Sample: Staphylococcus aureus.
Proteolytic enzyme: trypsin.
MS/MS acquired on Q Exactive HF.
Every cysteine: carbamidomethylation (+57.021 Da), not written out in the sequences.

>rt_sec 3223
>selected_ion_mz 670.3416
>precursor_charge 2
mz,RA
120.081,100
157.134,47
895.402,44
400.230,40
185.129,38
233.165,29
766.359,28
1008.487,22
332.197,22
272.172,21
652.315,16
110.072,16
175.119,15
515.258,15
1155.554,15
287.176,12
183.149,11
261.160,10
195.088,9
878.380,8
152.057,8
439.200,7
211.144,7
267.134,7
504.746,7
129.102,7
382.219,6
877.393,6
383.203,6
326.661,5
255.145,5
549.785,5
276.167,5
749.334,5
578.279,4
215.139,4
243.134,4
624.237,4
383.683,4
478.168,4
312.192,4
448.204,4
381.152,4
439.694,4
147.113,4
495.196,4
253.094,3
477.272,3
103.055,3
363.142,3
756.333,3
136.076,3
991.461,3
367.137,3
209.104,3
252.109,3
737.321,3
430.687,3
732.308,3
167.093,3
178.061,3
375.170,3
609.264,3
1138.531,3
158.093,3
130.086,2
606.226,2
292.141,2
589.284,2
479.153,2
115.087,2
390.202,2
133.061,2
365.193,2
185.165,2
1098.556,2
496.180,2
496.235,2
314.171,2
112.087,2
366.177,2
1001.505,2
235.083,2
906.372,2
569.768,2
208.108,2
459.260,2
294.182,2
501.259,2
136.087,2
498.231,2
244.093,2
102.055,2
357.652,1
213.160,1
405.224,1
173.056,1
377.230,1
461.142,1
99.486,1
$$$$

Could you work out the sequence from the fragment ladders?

Precursor (2+) at m/z 670.3416: neutral mass 1338.669 Da.

y-ion ladder, read starting at the C-terminus, from H2O plus a proton (19.018):
y1 175.119: +156.101 = R
y2 272.172: +97.053 = P
y3 400.230: +128.058 = Q
y4 515.258: +115.028 = D
y5 652.315: +137.057 = H
y6 766.359: +114.044 = N
y7 895.402: +129.043 = E
y8 1008.487: +113.085 = L/I
y9 1155.554: +147.067 = F
Delta mass, final y ion to intact peptide (MH+): 184.12 = maybe A + L/I; order not shown

b series, N-terminal residue first, counted from a proton (1.007):
b2 185.129: +184.122 = maybe A + L/I; order not shown
b3 332.197: +147.068 = F

What the steps support is <184.122>FLENHDQPR; they leave the rest open. Any L could be I.

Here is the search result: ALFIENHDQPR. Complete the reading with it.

184.122: AL, 184.121 by calculation
Whole peptide: calculated 1338.668 Da, measured 1338.669.

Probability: 99%
Explained peaks: 120.08 Imm-F, 157.13 a2, 895.40 y7, 400.23 y3, 185.13 b2, 233.17 LF-CO internal, 766.36 y6, 1008.49 y8, 332.20 b3, 272.17 y2, 652.32 y5, 110.07 Imm-H, 175.12 y1, 515.26 y4, 1155.55 y9, 261.16 LF internal, 878.38 y7-NH3, 439.20 y7-H2O^2+, 504.75 y8^2+, 382.22 y3-H2O, 877.39 y7-H2O, 383.20 y3-NH3, 326.66 y5^2+, 255.15 y2-NH3, 749.33 y6-NH3, 578.28 y9^2+, 215.14 IE-CO internal, 243.13 IE internal, 383.68 y6^2+, 448.20 y7^2+, 381.15 ENH internal, 439.69 y7-NH3^2+, 495.20 NHDQ internal, 253.09 HD internal, 363.14 ENH-H2O internal, 991.46 y8-NH3, 367.14 NHD internal, 252.11 NH internal, 375.17 y6-NH3^2+, 1138.53 y9-NH3, 158.09 y1-NH3, 390.20 FIE internal, 496.18 ENHD internal, 496.24 y8-NH3^2+, 112.09 Imm-R-NH3, 569.77 y9-NH3^2+, 498.23 y4-NH3, 244.09 EN internal, 102.06 Imm-E